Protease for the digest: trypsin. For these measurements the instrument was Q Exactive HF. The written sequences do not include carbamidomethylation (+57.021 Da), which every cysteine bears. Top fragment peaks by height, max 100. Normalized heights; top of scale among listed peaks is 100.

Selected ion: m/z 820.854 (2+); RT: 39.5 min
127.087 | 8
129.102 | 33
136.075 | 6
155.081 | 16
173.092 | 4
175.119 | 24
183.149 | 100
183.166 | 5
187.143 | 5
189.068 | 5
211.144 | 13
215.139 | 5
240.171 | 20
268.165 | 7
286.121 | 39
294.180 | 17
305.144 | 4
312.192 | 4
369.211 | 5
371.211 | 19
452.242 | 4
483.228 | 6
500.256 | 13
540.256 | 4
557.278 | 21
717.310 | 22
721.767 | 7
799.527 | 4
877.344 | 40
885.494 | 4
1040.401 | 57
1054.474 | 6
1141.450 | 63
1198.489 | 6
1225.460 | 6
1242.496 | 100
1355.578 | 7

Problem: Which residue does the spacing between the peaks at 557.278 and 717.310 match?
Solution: The observed gap, 160.032, agrees with the residue mass of cysteine (C) with carbamidomethylation, 160.031.

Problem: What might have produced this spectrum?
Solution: MGPITTYCCGPNNR
Confidence in the match: 0.99

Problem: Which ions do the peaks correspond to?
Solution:
internal GP-CO: 127.087
immonium Y: 136.075
internal GP: 155.081
y1: 175.119
internal PI-CO: 183.149
internal IT-CO: 187.143
b2: 189.068
internal PI: 211.144
internal IT: 215.139
internal GPI: 268.165
b3: 286.121
internal PIT-H2O: 294.180
internal PIT: 312.192
internal GPIT: 369.211
y4-NH3: 483.228
b5: 500.256
y5-NH3: 540.256
y5: 557.278
y6: 717.310
y7: 877.344
y8: 1040.401
b10: 1141.450
y10-NH3: 1225.460
y10: 1242.496
y11: 1355.578

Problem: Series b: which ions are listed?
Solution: b2, b3, b5 and b10.

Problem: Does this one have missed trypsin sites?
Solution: It has none.

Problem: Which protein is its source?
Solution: PQQ-dependent dehydrogenase, methanol/ethanol family (SAMN04488557_2526, A0A1I7NKL7, Hyphomicrobium facile), residues 140 to 153.

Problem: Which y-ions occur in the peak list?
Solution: y1, y5, y6, y7, y8, y10 and y11.